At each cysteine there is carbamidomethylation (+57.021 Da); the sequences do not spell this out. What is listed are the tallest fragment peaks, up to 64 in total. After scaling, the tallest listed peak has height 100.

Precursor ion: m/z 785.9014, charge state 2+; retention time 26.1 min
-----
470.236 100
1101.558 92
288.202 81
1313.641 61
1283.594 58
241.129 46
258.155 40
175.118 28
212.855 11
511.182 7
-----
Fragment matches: y1 (175.118), b2-NH3 (241.129), b2 (258.155), y2 (288.202), b4 (470.236), y12 (1101.558), b14 (1283.594), y14 (1313.641)
Call: TRPDGQGGAVGTGELR
Confidence: 90%
Mods: none; Chemical formula: C63H107N23O24; Monoisotopic mass: 1569.7859 Da; Error: +1.5 ppm; Share of listed intensity explained: 96%; Bond coverage: 4 of 15; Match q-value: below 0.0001; Precursor neutral mass: 1569.788 Da

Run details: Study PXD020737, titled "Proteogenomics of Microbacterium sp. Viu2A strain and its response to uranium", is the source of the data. Organism of origin: Microbacterium sp. Cleavage enzyme: trypsin. These spectra were measured on Q Exactive HF.